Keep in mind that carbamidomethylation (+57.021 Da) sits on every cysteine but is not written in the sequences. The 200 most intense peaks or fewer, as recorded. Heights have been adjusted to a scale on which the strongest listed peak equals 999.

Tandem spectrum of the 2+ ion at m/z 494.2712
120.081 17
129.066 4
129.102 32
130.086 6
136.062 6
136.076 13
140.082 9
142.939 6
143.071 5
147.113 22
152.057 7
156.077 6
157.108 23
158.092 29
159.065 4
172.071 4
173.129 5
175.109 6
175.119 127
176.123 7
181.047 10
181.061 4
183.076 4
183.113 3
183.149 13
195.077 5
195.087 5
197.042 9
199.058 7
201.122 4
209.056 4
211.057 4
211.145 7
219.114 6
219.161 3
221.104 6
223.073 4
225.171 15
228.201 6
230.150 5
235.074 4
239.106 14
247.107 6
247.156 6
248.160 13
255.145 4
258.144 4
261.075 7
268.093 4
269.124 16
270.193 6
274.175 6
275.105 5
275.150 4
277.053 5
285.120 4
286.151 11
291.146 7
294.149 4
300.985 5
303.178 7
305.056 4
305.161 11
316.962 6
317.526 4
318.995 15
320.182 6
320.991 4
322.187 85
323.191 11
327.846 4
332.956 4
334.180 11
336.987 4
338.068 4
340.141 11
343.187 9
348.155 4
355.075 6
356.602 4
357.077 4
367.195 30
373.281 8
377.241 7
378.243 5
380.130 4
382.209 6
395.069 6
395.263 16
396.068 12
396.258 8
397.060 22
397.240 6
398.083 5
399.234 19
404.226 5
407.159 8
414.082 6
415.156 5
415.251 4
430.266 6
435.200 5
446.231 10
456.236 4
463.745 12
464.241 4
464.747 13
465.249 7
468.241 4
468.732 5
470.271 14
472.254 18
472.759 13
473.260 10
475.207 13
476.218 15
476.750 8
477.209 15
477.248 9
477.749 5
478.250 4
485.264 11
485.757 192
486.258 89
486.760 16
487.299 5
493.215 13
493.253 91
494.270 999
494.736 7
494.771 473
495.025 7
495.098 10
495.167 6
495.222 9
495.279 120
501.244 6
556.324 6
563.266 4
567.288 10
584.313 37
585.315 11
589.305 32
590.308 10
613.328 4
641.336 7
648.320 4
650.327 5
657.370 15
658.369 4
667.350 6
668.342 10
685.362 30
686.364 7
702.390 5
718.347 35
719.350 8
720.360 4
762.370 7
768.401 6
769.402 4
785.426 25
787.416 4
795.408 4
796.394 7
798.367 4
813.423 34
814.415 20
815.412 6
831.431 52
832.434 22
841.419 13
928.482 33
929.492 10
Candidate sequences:
1) RLEANTQR | 0.99
Mods: none; Molecular formula: C39H70N16O14; Mass error: +2.1 ppm; Intensity explained: 65%; Bonds covered: 7 of 7; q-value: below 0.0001; Protein's organism: Homo sapiens; Residues the ladder does not order: none
Peak assignments:
175.119: y1
303.178: y2
404.226: y3
589.305: y5
718.347: y6
831.431: y7
270.193: b2
399.234: b3
470.271: b4
584.313: b5
685.362: b6
343.187: b6++
813.423: b7
157.108: y1-H2O
158.092: y1-NH3
286.151: y2-NH3
501.244: y4-NH3
382.209: b3-NH3
567.288: b5-NH3
667.350: b6-H2O
668.342: b6-NH3
334.180: b6-H2O++
795.408: b7-H2O
796.394: b7-NH3
556.324: a5
657.370: a6
785.426: a7
485.264: precursor-H2O++
485.757: precursor-NH3++
494.270: precursor++
176.123: y1 M+1
486.258: precursor-NH3++ M+1
486.760: precursor-NH3++ M+2
494.771: precursor++ M+1
585.315: b5 M+1
590.308: y5 M+1
658.369: a6 M+1
686.364: b6 M+1
719.350: y6 M+1
720.360: y6 M+2
832.434: y7 M+1

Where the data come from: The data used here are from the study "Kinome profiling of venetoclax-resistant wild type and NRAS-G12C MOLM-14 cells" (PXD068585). This one is from Homo sapiens. Sample details: strain: MOLM-14; material: cells; genotype: NRAS G12C; extract: multiplexed kinase inhibitor bead enrichment. For digestion, trypsin was used. Instrument: Q Exactive HF (fragmentation by HCD).